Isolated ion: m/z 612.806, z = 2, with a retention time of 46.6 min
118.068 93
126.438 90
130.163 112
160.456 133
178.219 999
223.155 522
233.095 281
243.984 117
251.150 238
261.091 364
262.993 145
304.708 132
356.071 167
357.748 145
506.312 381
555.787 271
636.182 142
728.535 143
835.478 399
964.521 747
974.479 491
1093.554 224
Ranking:
1. MEESK(gg)ALFR: 99%
PTMs: a diglycine remnant of ubiquitin on K5
Explained intensity: 38%
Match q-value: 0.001
Precursor neutral mass: 1223.597 Da
Stretches of unproven order: S4-K5, A6-R9
Peak annotations:
506.312: y4
835.478: y6
964.521: y7
1093.554: y8
261.091: b2
233.095: a2

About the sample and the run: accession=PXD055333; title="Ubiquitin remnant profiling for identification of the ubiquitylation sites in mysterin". The sample was prepared from Homo sapiens. The sample: strain: HEK293T; material: cells; genotype: mysterin RING finger and ATPase mutant (H4014N/K2426A/K2775A) overexpression; extract: K-ε-GG ubiquitin remnant peptide enrichment. Digested with trypsin. The instrument in this experiment was Orbitrap Fusion Lumos; ions were fragmented by HCD.